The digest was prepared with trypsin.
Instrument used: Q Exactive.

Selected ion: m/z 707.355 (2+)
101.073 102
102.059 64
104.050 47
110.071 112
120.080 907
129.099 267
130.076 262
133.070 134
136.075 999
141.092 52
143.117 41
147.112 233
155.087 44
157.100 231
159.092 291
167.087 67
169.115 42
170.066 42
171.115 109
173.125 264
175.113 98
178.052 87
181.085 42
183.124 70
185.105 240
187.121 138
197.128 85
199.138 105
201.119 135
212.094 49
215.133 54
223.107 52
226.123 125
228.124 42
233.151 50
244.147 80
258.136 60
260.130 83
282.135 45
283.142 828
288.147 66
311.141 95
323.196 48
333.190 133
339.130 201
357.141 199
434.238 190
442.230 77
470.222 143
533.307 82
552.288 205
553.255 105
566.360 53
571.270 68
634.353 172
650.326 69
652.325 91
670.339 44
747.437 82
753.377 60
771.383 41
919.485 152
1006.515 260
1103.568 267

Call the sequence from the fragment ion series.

The neutral mass of the precursor (m/z 707.355, 2+) is 1412.695 Da.

The y ladder begins at 19.018 (water plus a proton) and is read from the C-terminus:
y1 147.112: +128.094 = K
y2 333.190: +186.078 = W
y3 434.238: +101.048 = T
y4 533.307: +99.069 = V
y5 634.353: +101.046 = T
y6 747.437: +113.084 = L/I
y7 919.485: +172.048 = D(+57.02)
y8 1006.515: +87.030 = S
y9 1103.568: +97.053 = P
End of the y ladder to MH+: 310.13 = a mass that would fit F + Y

The steps fix [310.13 Da]PSD(cam)LTVTWK, where a mass stands for residues that they leave open. Read L as L or I.

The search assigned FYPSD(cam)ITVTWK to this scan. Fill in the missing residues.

- FY: calculated 310.132, observed 310.13
Whole peptide: calculated 1412.698 Da, measured 1412.695.

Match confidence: very likely
Explained peaks:
ion	m/z
imm. F	120.080
imm. Y	136.075
y1	147.112
imm. W	159.092
a2	283.142
b2	311.141
y2	333.190
internal-PSD(cam)-H2O	339.130
internal-PSD(cam)	357.141
y3	434.238
internal-PSD(cam)I	470.222
y4	533.307
y9++	552.288
internal-PSD(cam)IT	571.270
y5	634.353
internal-PSD(cam)ITV	670.339
y6	747.437
y7	919.485
y8	1006.515
y9	1103.568